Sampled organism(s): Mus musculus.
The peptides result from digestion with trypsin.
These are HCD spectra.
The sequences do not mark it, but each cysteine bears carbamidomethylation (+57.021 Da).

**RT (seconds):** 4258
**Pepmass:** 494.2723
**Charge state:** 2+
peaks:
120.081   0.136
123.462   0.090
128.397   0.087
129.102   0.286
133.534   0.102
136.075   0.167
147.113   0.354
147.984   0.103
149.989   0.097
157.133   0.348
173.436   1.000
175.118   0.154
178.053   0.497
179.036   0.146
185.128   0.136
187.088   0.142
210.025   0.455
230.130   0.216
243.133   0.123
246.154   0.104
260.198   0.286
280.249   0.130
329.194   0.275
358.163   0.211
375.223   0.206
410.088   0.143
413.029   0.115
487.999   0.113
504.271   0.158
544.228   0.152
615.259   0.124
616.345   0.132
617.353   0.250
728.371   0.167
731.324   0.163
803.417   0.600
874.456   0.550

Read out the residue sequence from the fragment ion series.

From precursor m/z 494.2723 and charge 2+, the neutral mass comes to 986.530 Da.

With water plus a proton (19.018) as the starting point, the y ladder from the C-terminus reads:
y1 147.113: +128.095 = K
y2 260.198: +113.085 = L/I
y3 375.223: +115.025 = D
y4 504.271: +129.048 = E
y5 617.353: +113.082 = L/I
y 803.417: +186.064 = maybe W, or A + D, or E + G; order not shown
y 874.456: +71.039 = A
From the final y ion to the whole peptide (MH+): 113.08 = L/I

What the steps support is LA{186.064}LEDLK; they leave the rest open. L = Leu or Ile.

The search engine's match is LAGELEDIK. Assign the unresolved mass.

186.064 = GE (calculated 186.064)
Total: 986.528 Da calculated, 986.530 Da from the precursor.

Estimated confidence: 99%
Labelled peaks: 129.102 = y1-H2O, 147.113 = y1, 157.133 = a2, 185.128 = b2, 260.198 = y2, 358.163 = internal LED, 375.223 = y3, 504.271 = y4, 617.353 = y5, 728.371 = y6-H2O, 803.417 = y7, 874.456 = y8